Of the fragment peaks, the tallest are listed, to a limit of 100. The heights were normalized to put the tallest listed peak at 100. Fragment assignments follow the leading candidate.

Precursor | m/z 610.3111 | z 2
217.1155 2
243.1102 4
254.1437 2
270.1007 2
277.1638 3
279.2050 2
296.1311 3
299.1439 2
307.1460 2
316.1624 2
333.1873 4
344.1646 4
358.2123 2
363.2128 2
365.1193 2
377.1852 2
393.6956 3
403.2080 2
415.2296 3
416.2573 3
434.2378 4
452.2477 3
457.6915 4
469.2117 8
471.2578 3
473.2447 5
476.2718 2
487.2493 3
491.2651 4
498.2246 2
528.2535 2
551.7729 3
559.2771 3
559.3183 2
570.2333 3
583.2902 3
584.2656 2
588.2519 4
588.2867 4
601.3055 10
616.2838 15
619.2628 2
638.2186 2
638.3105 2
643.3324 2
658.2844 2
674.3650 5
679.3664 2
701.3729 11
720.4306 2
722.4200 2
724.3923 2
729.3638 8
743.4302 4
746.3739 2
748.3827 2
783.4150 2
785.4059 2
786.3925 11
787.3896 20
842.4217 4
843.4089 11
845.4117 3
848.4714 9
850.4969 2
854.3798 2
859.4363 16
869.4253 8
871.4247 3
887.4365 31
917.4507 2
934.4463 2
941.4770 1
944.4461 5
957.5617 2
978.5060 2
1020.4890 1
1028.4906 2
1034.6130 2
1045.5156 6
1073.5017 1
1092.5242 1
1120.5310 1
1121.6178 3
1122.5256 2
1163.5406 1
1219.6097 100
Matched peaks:
mz,ion
316.1624,y2-NH3
333.1873,y2
344.1646,a3
358.2123,int PFL
434.2378,y3
469.2117,b4
473.2447,y4-H2O
491.2651,y4
588.2867,a5
601.3055,precursor-H2O++
616.2838,b5
701.3729,a6
729.3638,b6
786.3925,b7
848.4714,y7
859.4363,a8
869.4253,b8-H2O
887.4365,b8
941.4770,y8-H2O
1045.5156,a9
1073.5017,b9
Possible identities:
1) M[+15.9949]IE[-18.0106]PFLGTWK, 90%
Mods: oxidation on M1 and dehydration on E3 | Precursor mass error: -2.5 ppm | Backbone bonds with an ion: 7 of 9 | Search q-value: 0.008 | Measured neutral mass: 1218.608 Da | Order taken from the database: M1-E3

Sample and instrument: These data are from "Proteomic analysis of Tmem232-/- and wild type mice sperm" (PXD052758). Sampled organism(s): Mus musculus. Conditions of this sample: material: sperm from caudal epididymis; time: 8 weeks old; multiplexed genotypes: Tmem232 knockout and wild type. Digestion was done with trypsin. For these measurements the instrument was timsTOF Pro. Charge deconvolution was applied to those fragments whose charge was readable.